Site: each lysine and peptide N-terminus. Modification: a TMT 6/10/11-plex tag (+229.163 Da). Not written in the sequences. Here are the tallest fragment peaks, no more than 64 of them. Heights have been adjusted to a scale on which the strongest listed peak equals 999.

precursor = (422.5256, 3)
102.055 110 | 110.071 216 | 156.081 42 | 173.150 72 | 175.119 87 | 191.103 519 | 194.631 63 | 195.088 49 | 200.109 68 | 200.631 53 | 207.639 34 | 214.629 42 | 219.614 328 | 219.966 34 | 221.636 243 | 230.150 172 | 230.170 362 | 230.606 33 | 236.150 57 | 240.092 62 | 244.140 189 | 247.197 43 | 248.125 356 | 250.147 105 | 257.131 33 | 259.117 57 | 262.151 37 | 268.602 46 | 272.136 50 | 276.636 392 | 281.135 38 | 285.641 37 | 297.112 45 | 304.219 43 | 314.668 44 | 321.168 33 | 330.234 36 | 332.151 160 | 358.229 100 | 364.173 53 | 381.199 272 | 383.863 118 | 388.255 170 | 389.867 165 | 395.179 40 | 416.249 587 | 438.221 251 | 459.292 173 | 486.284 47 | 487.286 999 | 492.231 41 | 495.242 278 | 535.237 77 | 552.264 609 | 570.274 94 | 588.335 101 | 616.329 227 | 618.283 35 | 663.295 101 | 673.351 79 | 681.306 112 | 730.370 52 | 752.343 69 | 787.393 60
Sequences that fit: {"WAEGGGHS[+79.9663]R": 0.99}
PTMs: phosphorylation on S8; Formula: C48[13C]4H78N16[15N]O18P; Monoisotopic mass: 1264.5553 Da; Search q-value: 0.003; From protein: Secretogranin-1 (CHGB, P05060); Position in protein: 123-131; Protein's organism: Homo sapiens; Measured neutral mass: 1264.555 Da; Order not shown by the fragments: H7-S8
Fragment ions:
  175.12 y1
  240.09 y3^2
  268.60 y4^2
  297.11 y5^2
  416.25 b1
  487.29 b2
  616.33 b3
  673.35 b4
  730.37 b5
  787.39 b6
  244.14 y2-H3PO4
  381.20 y3-H3PO4
  191.10 y3-H3PO4^2
  438.22 y4-H3PO4
  219.61 y4-H3PO4^2
  495.24 y5-H3PO4
  248.13 y5-H3PO4^2
  552.26 y6-H3PO4
  276.64 y6-H3PO4^2
  681.31 y7-H3PO4
  752.34 y8-H3PO4
  388.26 a1
  459.29 a2
  588.34 a3
  389.87 precursor-H3PO4^3
  195.09 GH internal
  102.06 Imm-E
  110.07 Imm-H
  230.17 tag ion

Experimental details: Sample: Homo sapiens. Conditions of this sample: material: pituitary tumour tissue; clinical group: non-functioning pituitary tumour; extract: TiO2 phosphopeptide enrichment; tmt channels: non-invasive/non-recurrent (126), invasive (127, 129), recurrent (130); fraction: bRPLC fraction 11. Proteins were proteolysed with trypsin. Fragment spectra were generated by HCD and measured on LTQ Orbitrap.